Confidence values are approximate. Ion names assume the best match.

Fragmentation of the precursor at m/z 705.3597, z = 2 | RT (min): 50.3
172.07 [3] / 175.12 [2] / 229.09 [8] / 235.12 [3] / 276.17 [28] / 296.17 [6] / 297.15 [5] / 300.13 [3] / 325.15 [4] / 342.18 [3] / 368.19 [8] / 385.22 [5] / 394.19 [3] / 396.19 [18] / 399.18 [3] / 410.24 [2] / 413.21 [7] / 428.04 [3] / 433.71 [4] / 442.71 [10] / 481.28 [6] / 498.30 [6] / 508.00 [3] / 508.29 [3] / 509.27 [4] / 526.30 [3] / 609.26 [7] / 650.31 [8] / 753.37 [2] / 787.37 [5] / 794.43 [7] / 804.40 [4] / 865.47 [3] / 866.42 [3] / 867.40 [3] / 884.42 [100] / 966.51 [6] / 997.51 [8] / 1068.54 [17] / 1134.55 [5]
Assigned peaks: 172.07 [b(2)] | 175.12 [y(1)] | 229.09 [b(3)] | 235.12 [internal PH] | 276.17 [y(2)] | 325.15 [b(4)-NH3] | 342.18 [b(4)] | 385.22 [a(5)] | 394.19 [y(7)^2+] | 396.19 [b(5)-NH3] | 413.21 [b(5)] | 433.71 [y(8)-H2O^2+] | 442.71 [y(8)^2+] | 498.30 [a(6)] | 508.29 [b(6)-H2O] | 509.27 [b(6)-NH3] | 526.30 [b(6)] | 609.26 [internal PHGTTD] | 650.31 [y(6)] | 787.37 [y(7)] | 867.40 [y(8)-NH3] | 884.42 [y(8)] | 997.51 [y(9)] | 1068.54 [y(10)] | 1134.55 [b(12)]
Proposed sequence: GNGIAIPHGTTDTR (confidence 0.99)
Modified residues: none; Theoretical neutral mass: 1408.7059 Da; Precursor error: -0.7 ppm; Matched intensity: 81%; Bonds covered: 9 of 13; Observed mass: 1408.705 Da; Termini: one end was not made by the enzyme; Stretches of unproven order: G1-N2, G9-D12

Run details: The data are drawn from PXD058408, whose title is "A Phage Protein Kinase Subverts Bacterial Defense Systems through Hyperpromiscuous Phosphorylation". Sample organism: Escherichia coli. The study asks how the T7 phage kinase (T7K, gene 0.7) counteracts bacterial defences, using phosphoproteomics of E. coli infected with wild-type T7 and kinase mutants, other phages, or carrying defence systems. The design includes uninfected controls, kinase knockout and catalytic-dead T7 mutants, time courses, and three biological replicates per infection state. Conditions of this sample: material: cells. The proteins underwent trypsin digestion. Acquired with HCD fragmentation.